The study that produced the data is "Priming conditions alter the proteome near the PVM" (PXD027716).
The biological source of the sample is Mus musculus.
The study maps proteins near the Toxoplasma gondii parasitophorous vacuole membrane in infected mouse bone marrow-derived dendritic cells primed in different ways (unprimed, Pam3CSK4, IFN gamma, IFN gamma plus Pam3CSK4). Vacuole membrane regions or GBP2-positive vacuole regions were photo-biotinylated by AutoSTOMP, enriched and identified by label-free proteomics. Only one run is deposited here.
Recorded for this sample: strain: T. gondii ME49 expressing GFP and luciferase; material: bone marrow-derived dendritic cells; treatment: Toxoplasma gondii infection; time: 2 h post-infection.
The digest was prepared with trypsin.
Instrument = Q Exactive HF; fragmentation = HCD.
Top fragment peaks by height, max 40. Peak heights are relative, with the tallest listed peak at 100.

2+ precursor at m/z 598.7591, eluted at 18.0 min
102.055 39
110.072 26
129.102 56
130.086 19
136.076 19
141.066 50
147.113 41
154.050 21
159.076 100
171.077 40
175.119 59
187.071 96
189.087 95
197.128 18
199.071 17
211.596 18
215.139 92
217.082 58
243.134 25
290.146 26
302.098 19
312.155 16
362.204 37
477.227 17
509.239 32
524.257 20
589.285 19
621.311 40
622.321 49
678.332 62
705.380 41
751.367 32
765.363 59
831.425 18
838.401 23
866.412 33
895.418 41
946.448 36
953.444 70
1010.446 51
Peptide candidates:
#1 GEDGSELM[Oxidation]SQK | 99%
Theoretical neutral mass: 1195.5027 Da
Mass error: +0.8 ppm
Intensity explained: 42%
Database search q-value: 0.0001
Protein: Nuclear transcription factor, X-box binding-like 1 (Nfxl1, E9Q8I7)
Measured neutral mass: 1195.504 Da
Order not shown by the fragments: G1-E2, S9-Q10
Peak identities:
102.055,imm(E)
129.102,y1-H2O
130.086,y1-NH3
147.113,y1
159.076,a2
187.071,b2
302.098,b3
362.204,y3
509.239,y4
622.321,y5
751.367,y6
831.425,y8-CH4SO
838.401,y7
895.418,y8
946.448,y9-CH4SO
1010.446,y9
Probable co-eluting peptide: ELSTSGPPHDR (2+), giving y1 175.119, b2 243.134, y2 290.146, y4 524.257, y5 621.311, y6 678.332, y7 765.363, y8 866.412, y9 953.444